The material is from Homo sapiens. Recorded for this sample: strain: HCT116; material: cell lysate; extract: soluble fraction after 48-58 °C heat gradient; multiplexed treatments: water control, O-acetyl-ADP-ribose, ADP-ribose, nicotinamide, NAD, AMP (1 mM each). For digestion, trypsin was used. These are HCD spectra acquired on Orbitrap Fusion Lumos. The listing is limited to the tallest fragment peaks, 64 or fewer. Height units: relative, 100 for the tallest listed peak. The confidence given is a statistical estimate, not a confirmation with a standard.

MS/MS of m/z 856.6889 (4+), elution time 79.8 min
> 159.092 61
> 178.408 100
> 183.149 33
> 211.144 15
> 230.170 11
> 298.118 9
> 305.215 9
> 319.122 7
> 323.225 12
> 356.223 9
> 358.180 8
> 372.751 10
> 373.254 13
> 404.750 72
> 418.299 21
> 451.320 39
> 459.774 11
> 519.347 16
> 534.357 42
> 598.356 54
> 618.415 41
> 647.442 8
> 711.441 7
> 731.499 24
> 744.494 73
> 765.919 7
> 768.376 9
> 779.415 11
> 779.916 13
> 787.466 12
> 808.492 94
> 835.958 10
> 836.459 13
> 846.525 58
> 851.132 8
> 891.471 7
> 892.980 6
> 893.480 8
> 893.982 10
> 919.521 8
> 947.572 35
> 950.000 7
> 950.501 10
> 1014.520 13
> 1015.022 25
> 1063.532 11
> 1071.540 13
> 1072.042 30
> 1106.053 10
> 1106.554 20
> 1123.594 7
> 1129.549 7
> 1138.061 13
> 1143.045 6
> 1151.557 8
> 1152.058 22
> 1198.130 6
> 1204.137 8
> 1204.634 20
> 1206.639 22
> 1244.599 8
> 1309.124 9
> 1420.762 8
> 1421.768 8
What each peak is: 451.320 is y(1), 598.356 is y(2), 711.441 is y(3), 356.223 is y(3)^2, 808.492 is y(4), 404.750 is y(4)^2, 418.299 is b(1), 519.347 is b(2), 618.415 is b(3), 731.499 is b(4), 846.525 is b(5), 947.572 is b(6), 1420.762 is b(11), 779.415 is b(12)^2, 835.958 is b(13)^2, 892.980 is b(14)^2, 950.000 is b(15)^2, 1014.520 is b(16)^2, 1071.540 is b(17)^2, 1151.557 is b(18)^2, 1244.599 is b(19)^2, 534.357 is y(2)-CH4SO, 647.442 is y(3)-CH4SO, 744.494 is y(4)-CH4SO, 372.751 is y(4)-CH4SO^2, 919.521 is y(5)-NH3, 1143.045 is b(18)-NH3^2, 183.149 is int PI-CO, 211.144 is int PI, 358.180 is int PIM(ox), 159.092 is imm. W, 305.215 is intact tag, 779.916 is b(12)^2+i, 836.459 is b(13)^2+i, 893.480 is b(14)^2+i, 893.982 is b(14)^2+2i, 950.501 is b(15)^2+i, 1015.022 is b(16)^2+i, 1072.042 is b(17)^2+i, 1421.768 is b(11)+i
Top candidate: (tmtpro)-LTVIDTPGFGDHINNENC(cam)WQPIM(ox)K(tmtpro)
Match probability: 99%
Runners-up: nothing close
Monoisotopic mass: 3422.7248 Da; Mass error: +0.5 ppm; Share of listed intensity explained: 72%; Bonds covered: 19 of 23; From protein: Septin-9 (SEPTIN9, Q9UHD8); Organism: Homo sapiens; Order taken from the database: P7-D11